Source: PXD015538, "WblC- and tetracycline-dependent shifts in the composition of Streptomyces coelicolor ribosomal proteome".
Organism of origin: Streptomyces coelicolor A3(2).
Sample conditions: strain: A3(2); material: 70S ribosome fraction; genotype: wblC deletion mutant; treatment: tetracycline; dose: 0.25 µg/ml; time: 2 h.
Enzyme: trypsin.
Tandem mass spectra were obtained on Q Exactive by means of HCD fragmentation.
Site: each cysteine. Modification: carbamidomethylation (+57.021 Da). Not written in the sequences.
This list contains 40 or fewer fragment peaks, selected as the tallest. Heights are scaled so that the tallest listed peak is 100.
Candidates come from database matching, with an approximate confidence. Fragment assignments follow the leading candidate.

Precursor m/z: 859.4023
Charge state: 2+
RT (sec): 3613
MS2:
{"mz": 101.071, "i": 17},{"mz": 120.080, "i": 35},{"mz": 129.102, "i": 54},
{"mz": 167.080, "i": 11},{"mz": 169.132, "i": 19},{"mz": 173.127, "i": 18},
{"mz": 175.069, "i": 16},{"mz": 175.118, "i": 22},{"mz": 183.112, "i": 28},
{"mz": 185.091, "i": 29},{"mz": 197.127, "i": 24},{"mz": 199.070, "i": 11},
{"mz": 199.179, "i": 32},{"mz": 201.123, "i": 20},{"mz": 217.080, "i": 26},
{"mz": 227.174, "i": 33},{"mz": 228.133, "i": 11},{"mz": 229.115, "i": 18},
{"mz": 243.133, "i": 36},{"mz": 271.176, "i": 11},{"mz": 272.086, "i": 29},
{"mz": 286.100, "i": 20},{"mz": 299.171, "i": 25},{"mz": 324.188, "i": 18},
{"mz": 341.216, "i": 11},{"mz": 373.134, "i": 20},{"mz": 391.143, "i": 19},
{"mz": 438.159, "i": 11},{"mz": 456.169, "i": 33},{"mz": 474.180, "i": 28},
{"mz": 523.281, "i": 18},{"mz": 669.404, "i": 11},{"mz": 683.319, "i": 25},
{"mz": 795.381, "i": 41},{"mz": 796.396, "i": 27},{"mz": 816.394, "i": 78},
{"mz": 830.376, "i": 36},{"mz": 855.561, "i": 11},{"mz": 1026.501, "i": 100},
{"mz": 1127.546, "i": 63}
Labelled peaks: 1026.501 [y9] | 1127.546 [y10] | 129.102 [y1-H2O] | 830.376 [y7] | 120.080 [F immonium] | 272.086 [b3-H2O] | 474.180 [b5-H2O] | 683.319 [y6] | 373.134 [b4-H2O] | 391.143 [b4] | 523.281 [y5] | 175.069 [b2]
ID: SSDTTVTPVFCGTAFK - very likely
Share of listed intensity explained: 41%
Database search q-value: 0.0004
From protein: Elongation factor G 1 (fusA, P40173)